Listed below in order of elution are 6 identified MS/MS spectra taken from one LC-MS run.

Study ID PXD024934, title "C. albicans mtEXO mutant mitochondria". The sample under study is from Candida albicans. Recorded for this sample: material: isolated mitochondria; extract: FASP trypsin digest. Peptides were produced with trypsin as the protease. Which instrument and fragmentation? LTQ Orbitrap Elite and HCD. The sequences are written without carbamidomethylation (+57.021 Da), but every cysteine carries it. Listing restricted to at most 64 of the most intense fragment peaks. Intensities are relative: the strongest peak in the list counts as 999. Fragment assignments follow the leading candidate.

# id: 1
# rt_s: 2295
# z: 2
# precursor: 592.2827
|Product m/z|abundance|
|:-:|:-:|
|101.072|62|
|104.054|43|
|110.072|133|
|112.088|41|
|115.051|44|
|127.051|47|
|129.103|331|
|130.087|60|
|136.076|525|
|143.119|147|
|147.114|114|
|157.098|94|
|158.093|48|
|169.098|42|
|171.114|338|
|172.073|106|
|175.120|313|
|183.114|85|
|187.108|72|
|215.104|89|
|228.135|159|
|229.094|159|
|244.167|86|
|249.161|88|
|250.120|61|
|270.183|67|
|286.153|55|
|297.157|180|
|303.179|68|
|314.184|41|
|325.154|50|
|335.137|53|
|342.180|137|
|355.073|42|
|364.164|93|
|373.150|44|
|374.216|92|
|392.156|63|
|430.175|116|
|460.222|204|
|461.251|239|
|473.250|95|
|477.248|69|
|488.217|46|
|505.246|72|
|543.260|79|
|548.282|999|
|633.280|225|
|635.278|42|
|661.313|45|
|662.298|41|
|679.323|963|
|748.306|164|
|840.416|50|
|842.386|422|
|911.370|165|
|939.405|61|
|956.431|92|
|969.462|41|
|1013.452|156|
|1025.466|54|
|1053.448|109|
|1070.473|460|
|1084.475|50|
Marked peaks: [(175.120, "y_1 +R"), (303.179, "y_2 +Q"), (374.216, "y_3 +A"), (461.251, "y_4 +S"), (548.282, "y_5 +S"), (679.323, "y_6 +M"), (842.386, "y_7 +Y"), (956.431, "y_8 +N"), (1013.452, "y_9 +G"), (1070.473, "y_10 +G"), (171.114, "b_2 +LG"), (228.135, "b_3 +G"), (342.180, "b_4 +N"), (505.246, "b_5 +Y"), (158.093, "y_1-NH3"), (286.153, "y_2-NH3"), (661.313, "y_6-H2O"), (662.298, "y_6-NH3"), (939.405, "y_8-NH3"), (1053.448, "y_10-NH3"), (325.154, "b_4-NH3"), (488.217, "b_5-NH3"), (143.119, "a_2"), (314.184, "a_4"), (477.248, "a_5"), (115.051, "int GG"), (172.073, "int GN"), (229.094, "int GGN"), (335.137, "int GNY"), (392.156, "int GGNY"), (101.072, "Imm-Q"), (104.054, "Imm-M"), (112.088, "Imm-R-NH3"), (136.076, "Imm-Y")]
First choice: LGGNYMSSAQR (99%)
Formula: C48H78N16O17S; Bonds covered: 10 of 10; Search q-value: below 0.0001; Measured neutral mass: 1182.551 Da

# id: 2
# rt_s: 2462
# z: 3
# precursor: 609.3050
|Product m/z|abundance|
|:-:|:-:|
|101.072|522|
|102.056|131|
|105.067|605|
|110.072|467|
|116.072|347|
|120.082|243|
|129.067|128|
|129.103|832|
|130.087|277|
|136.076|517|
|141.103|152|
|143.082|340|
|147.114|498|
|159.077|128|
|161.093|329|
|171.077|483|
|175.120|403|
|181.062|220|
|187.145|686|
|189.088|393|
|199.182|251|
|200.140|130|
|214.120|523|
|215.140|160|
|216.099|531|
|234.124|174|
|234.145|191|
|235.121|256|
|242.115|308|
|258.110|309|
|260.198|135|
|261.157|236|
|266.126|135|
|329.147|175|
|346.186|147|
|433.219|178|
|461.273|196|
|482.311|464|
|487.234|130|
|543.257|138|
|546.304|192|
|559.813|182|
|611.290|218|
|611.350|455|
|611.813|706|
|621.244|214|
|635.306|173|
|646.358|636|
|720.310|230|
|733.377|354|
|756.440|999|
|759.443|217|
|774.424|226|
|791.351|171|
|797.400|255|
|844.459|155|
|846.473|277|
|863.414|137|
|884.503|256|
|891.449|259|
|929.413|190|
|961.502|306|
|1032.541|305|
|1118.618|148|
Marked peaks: [(175.120, "y_1 +R"), (433.219, "y_4 +GNS"), (546.304, "y_5 +L"), (756.440, "y_7 +PL"), (884.503, "y_8 +Q"), (1118.618, "y_10 +PH"), (559.813, "y_10²⁺"), (216.099, "b_2 +SQ"), (733.377, "y_13-NH3²⁺"), (797.400, "y_14-NH3²⁺"), (101.072, "Imm-Q"), (110.072, "Imm-H"), (136.076, "Imm-Y")]
First choice: SQQYNSPHQPLLGNSR (90%)
Formula: C77H120N26O26; Bonds covered: 7 of 15; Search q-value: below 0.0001; Measured neutral mass: 1824.893 Da

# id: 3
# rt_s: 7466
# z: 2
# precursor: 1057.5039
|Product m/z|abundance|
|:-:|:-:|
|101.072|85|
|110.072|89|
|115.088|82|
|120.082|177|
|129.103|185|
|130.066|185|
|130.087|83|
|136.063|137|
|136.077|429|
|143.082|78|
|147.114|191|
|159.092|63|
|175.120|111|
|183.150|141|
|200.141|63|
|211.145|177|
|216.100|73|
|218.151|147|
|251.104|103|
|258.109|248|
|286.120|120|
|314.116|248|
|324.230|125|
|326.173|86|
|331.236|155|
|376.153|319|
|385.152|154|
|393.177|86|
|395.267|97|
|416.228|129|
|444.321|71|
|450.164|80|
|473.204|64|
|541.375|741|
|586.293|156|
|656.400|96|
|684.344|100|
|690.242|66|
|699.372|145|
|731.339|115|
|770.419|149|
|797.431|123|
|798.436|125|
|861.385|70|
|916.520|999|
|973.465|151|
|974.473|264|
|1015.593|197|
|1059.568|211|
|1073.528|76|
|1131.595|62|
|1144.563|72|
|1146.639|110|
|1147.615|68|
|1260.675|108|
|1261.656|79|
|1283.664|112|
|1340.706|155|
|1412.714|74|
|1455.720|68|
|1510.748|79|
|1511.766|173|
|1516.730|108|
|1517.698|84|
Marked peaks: [(147.114, "y_1 +K"), (218.151, "y_2 +A"), (331.236, "y_3 +I"), (444.321, "y_4 +I"), (541.375, "y_5 +P"), (656.400, "y_6 +D"), (916.520, "y_8 +PY"), (1015.593, "y_9 +V"), (1146.639, "y_10 +M"), (1260.675, "y_11 +N"), (143.082, "b_2 +AA"), (258.109, "b_3 +D"), (129.103, "y_1-H2O"), (130.087, "y_1-NH3"), (200.141, "y_2-H2O"), (690.242, "b_7-NH3"), (115.088, "a_2"), (183.150, "int PI-CO"), (211.145, "int PI"), (324.230, "int PII"), (326.173, "int DPI"), (376.153, "int PYD"), (395.267, "int PIIA"), (450.164, "int DYGN"), (473.204, "int PYDP"), (586.293, "int PYDPI"), (699.372, "int PYDPII"), (120.082, "Imm-F"), (136.077, "Imm-Y")]
First choice: AADYGNDFNMVPYDPIIAK (99%)
Formula: C96H140N22O30S; Bonds covered: 12 of 18; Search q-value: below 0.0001; Measured neutral mass: 2112.993 Da

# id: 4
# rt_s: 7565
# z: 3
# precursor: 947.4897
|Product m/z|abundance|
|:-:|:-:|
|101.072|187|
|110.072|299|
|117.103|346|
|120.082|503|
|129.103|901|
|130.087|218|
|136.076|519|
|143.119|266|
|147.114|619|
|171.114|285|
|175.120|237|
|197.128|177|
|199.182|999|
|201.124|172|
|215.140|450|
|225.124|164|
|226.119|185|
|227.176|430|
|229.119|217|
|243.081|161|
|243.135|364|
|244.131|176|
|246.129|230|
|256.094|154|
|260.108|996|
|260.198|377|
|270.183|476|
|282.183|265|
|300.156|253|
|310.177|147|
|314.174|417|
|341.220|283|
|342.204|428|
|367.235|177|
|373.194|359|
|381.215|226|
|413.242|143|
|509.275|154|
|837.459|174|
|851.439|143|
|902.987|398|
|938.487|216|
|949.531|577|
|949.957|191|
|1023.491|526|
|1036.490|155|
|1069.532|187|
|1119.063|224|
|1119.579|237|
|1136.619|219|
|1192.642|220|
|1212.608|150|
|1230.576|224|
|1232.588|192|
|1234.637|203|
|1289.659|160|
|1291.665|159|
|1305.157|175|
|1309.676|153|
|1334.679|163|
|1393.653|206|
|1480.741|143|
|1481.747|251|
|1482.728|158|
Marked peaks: [(147.114, "y_1 +K"), (902.987, "y_16²⁺"), (1234.637, "y_22²⁺"), (260.108, "b_2 +VC"), (373.194, "b_3 +I"), (1036.490, "b_9"), (1230.576, "b_11 +PP"), (1480.741, "b_13 +HL"), (129.103, "y_1-H2O"), (130.087, "y_1-NH3"), (342.204, "int ILD"), (110.072, "Imm-H"), (120.082, "Imm-F"), (136.076, "Imm-Y"), (1481.747, "b_13+i")]
First choice: VCILDSSFNPPHLGHYALIEESLTK (90%)
Formula: C128H198N32O39S; Bonds covered: 6 of 24; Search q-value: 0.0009; Measured neutral mass: 2839.447 Da

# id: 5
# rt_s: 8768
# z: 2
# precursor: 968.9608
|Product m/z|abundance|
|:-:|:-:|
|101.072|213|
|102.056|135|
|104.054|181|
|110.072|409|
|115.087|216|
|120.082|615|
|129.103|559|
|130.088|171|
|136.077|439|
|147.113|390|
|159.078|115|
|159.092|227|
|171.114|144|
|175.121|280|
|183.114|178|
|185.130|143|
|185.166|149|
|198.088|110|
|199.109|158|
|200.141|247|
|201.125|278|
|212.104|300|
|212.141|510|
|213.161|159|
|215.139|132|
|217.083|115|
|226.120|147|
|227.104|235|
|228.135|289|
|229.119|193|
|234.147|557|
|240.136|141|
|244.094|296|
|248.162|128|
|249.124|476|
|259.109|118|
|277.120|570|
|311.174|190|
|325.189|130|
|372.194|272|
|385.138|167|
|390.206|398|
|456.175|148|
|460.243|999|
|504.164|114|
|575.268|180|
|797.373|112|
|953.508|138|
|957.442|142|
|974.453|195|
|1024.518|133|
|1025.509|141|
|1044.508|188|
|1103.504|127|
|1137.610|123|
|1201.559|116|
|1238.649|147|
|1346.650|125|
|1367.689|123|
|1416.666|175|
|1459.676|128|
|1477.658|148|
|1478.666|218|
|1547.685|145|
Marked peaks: [(147.113, "y_1 +K"), (234.147, "y_2 +S"), (460.243, "y_4 +PE"), (575.268, "y_5 +D"), (974.453, "y_8 +HYV"), (1103.504, "y_9 +E"), (1416.666, "y_12 +AEI"), (1547.685, "y_13 +M"), (277.120, "b_2 +EF"), (390.206, "b_3 +L"), (1477.658, "b_12"), (129.103, "y_1-H2O"), (130.088, "y_1-NH3"), (957.442, "y_8-NH3"), (259.109, "b_2-H2O"), (372.194, "b_3-H2O"), (1459.676, "b_12-H2O"), (102.056, "a_1"), (249.124, "a_2"), (199.109, "int PE-CO"), (217.083, "int ES"), (227.104, "int PE"), (104.054, "Imm-M"), (110.072, "Imm-H"), (120.082, "Imm-F"), (136.077, "Imm-Y"), (1478.666, "b_12+i")]
First choice: EFLMAEIEHYVDPESK (99%)
Formula: C87H129N19O29S; Bonds covered: 9 of 15; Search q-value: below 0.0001; Measured neutral mass: 1935.907 Da

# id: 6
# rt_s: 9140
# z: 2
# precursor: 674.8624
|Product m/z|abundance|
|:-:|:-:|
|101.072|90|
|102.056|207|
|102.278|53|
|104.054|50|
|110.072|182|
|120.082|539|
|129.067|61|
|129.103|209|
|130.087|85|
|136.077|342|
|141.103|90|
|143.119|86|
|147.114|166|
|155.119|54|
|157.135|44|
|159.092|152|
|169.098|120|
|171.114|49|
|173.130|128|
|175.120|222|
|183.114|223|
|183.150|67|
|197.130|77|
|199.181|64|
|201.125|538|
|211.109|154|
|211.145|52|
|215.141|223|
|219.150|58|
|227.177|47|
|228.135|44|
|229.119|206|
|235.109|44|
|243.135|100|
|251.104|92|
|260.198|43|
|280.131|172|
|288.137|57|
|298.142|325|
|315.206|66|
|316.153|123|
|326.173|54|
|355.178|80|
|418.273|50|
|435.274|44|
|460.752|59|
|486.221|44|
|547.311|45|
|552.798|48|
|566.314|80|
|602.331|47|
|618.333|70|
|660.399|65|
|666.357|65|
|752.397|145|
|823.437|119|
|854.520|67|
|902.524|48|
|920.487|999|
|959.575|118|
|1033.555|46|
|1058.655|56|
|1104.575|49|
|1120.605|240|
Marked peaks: [(175.120, "y_1 +R"), (435.274, "y_3 +FL"), (566.314, "y_4 +M"), (752.397, "y_5 +W"), (823.437, "y_6 +A"), (920.487, "y_7 +P"), (460.752, "y_7²⁺"), (1120.605, "y_9 +SL"), (229.119, "b_2 +EV"), (316.153, "b_3 +S"), (211.109, "b_2-H2O"), (298.142, "b_3-H2O"), (102.056, "a_1"), (201.125, "a_2"), (141.103, "int PA-CO"), (169.098, "int PA"), (183.150, "int LP-CO"), (211.145, "int LP"), (355.178, "int PAW"), (486.221, "int PAWM"), (104.054, "Imm-M"), (120.082, "Imm-F"), (159.092, "Imm-W")]
First choice: EVSLPAWMFLR (99%)
Formula: C64H97N15O15S; Bonds covered: 8 of 10; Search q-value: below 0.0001; Measured neutral mass: 1347.710 Da